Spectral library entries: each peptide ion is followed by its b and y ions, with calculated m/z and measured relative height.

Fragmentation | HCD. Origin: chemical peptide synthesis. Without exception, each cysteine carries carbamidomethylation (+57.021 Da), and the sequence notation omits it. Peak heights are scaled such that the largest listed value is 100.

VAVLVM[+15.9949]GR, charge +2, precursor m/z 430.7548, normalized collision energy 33
171.113   100 b2;
175.119   66 y1;
232.140   7 y2;
270.181   21 b3;
296.168   6 y5^2+;
379.176   20 y3;
478.244   71 y4;
591.328   72 y5;
690.397   37 y6;
761.434   22 y7

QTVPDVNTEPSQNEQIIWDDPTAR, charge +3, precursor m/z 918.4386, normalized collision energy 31
175.119   20 y1;
230.114   24 b2;
329.182   17 b3;
347.204   5 y3;
430.698   1 y7^2+;
444.257   100 y4;
541.262   13 b5;
559.283   40 y5;
640.330   4 b6;
672.333   3 y11^2+;
674.310   36 y6;
729.355   6 y12^2+;
754.373   1 b7;
793.384   2 y13^2+;
836.900   2 y14^2+;
860.390   79 y7;
885.426   10 y15^2+;
973.474   70 y8;
984.463   12 b9;
1081.516   1 b10;
1086.558   23 y9;
1168.548   3 b11;
1214.616   9 y10;
1262.601   1 y22^2+;
1296.607   2 b12;
1343.659   2 y11;
1410.650   4 b13;
1457.702   1 y12;
1769.845   1 y15;
1780.835   1 b16

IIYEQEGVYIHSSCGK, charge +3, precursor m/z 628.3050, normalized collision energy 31
147.113   18 y1;
204.134   15 y2;
227.175   100 b2;
338.148   20 y6^2+;
364.165   5 y3;
390.239   9 b3;
451.197   14 y4;
476.221   9 y8^2+;
519.281   4 b4;
525.755   3 y9^2+;
538.229   54 y5;
554.266   15 y10^2+;
618.788   9 y11^2+;
675.288   84 y6;
682.817   24 y12^2+;
747.338   22 y13^2+;
788.372   23 y7;
828.870   38 y14^2+;
833.404   1 b7;
885.412   4 y15^2+;
951.435   51 y8;
1050.504   5 y9;
1095.536   1 b9;
1107.525   64 y10;
1236.568   13 y11;
1364.626   10 y12

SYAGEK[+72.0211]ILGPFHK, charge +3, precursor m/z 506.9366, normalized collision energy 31
147.113   37 y1;
251.103   61 b2;
264.650   4 y4^2+;
284.172   41 y2;
293.161   6 y5^2+;
322.140   6 b3;
349.703   3 y6^2+;
354.664   1 b6^2+;
406.245   1 y7^2+;
528.293   35 y4;
570.824   1 y9^2+;
585.314   100 y5;
599.335   7 y10^2+;
634.854   29 y11^2+;
698.398   92 y6;
708.320   7 b6;
811.482   48 y7;
821.404   4 b7;
1011.599   14 y8;
1197.663   1 y10

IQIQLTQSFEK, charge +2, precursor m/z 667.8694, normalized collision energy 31
147.113   20 y1;
242.150   100 b2;
276.155   5 y2;
355.234   14 b3;
423.224   4 y3;
483.293   6 b4;
510.256   9 y4;
611.327   6 y10^2+;
638.314   3 y5;
739.362   10 y6;
852.446   20 y7;
980.505   18 y8;
1093.589   46 y9;
1188.626   2 b10;
1221.647   1 y10

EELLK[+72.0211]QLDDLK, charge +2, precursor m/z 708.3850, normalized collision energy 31
147.113   49 y1;
259.092   73 b2;
260.197   45 y2;
302.171   7 y5^2+;
343.192   17 b5^2+;
366.200   13 y6^2+;
372.177   29 b3;
375.224   12 y3;
466.258   14 y7^2+;
485.261   16 b4;
490.251   21 y4;
522.800   2 y8^2+;
579.342   24 y9^2+;
603.335   36 y5;
731.393   61 y6;
931.509   100 y7;
1044.594   41 y8;
1157.678   27 y9;
1286.720   2 y10

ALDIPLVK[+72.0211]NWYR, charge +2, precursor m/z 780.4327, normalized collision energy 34
175.119   7 y1;
185.128   19 b2;
300.155   56 b3;
338.182   3 y2;
413.239   2 b4;
469.248   1 y6^2+;
510.292   1 b5;
524.262   2 y3;
574.317   8 y8^2+;
638.305   6 y4;
838.421   14 y5;
937.489   15 y6;
1050.573   10 y7;
1147.626   100 y8;
1260.710   3 y9;
1375.737   6 y10

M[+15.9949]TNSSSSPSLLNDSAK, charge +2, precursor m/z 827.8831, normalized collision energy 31
147.113   14 y1;
218.150   7 y2;
249.090   98 b2;
305.182   14 y3;
363.133   10 b3;
420.209   12 y4;
450.165   18 b4;
534.252   31 y5;
537.197   11 b5;
624.229   1 b6;
646.820   3 y13^2+;
647.336   19 y6;
760.420   3 y7;
847.452   9 y8;
944.505   100 y9;
1031.537   39 y10;
1118.569   42 y11;
1121.514   2 b11;
1205.601   22 y12;
1292.633   23 y13;
1406.676   18 y14

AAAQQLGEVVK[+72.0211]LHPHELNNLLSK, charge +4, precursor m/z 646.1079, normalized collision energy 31
147.113   17 y1;
214.119   62 b3;
234.145   47 y2;
342.177   5 b4;
347.229   21 y3;
460.313   9 y4;
470.236   24 b5;
538.970   4 y13^3+;
551.302   7 b15^3+;
571.993   25 y14^3+;
574.356   20 y5;
582.822   26 y10^2+;
583.320   6 b6;
584.322   24 b11^2+;
605.016   29 y15^3+;
651.352   58 y11^2+;
667.037   52 y17^3+;
688.399   8 y6;
707.894   10 y12^2+;
783.429   4 b21^3+;
790.104   10 y20^3+;
807.952   56 y13^2+;
813.783   8 y21^3+;
857.486   100 y14^2+;
907.020   60 y15^2+;
930.525   14 y8;
967.521   11 b10;
971.541   4 y16^2+;
1000.052   50 y17^2+;
1004.534   2 b18^2+;
1061.556   3 b19^2+;
1067.584   3 y9;
1120.624   5 y19^2+;
1164.637   11 y10;
1167.637   6 b11;
1301.696   2 y11